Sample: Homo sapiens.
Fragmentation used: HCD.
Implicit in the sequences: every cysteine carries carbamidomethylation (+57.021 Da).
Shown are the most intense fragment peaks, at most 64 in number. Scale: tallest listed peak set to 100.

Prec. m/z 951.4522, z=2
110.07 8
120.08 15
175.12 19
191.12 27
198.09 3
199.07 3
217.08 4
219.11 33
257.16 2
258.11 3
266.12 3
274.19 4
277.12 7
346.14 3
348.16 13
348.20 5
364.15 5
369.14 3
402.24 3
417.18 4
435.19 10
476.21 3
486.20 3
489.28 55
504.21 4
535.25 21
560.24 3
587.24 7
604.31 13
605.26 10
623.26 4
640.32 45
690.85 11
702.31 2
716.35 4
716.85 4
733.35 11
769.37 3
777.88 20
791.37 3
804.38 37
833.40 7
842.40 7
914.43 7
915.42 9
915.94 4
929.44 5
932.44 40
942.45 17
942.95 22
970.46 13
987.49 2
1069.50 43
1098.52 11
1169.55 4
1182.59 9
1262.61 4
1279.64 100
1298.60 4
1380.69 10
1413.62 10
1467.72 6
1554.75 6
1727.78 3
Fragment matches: 175.12 = y1 +R, 274.19 = y2 +V, 402.24 = y3 +Q, 489.28 = y4 +S, 604.31 = y5 +D, 733.35 = y6 +E, 804.38 = y7 +A, 932.44 = y8 +Q, 1069.50 = y9 +H, 535.25 = y9^2, 1182.59 = y10 +L, 1279.64 = y11 +P, 640.32 = y11^2, 1380.69 = y12 +T, 690.85 = y12^2, 1467.72 = y13 +S, 1554.75 = y14 +S, 777.88 = y14^2, 842.40 = y15^2 +E, 915.94 = y16^2 +F, 219.11 = b2 +AF, 348.16 = b3 +E, 435.19 = b4 +S, 623.26 = b6 +ST, 970.46 = b9 +PLH, 1098.52 = b10 +Q, 1169.55 = b11 +A, 1298.60 = b12 +E, 1413.62 = b13 +D, 1727.78 = b16 +SQV, 257.16 = y2-NH3, 914.43 = y8-H2O, 915.42 = y8-NH3, 1262.61 = y11-NH3, 769.37 = y14-NH3^2, 417.18 = b4-H2O, 504.21 = b5-H2O, 605.26 = b6-H2O, 702.31 = b7-H2O, 191.12 = a2, 942.45 = p-H2O^2, 942.95 = p-NH3^2, 199.07 = internal ES-H2O, 217.08 = internal ES, 266.12 = internal HQ, 277.12 = internal FE, 346.14 = internal FES-H2O, 348.20 = internal PLH, 364.15 = internal FES, 110.07 = Imm-H, 120.08 = Imm-F
Call: AFESSTPLHQAEDSQVR
Assignment confidence: very high, 99%
Modified residues: none; Error: -0.9 ppm; Explained intensity: 94%; Source protein: Alpha-2-macroglobulin-like protein 1 (A2ML1, A8K2U0); Observed mass: 1900.890 Da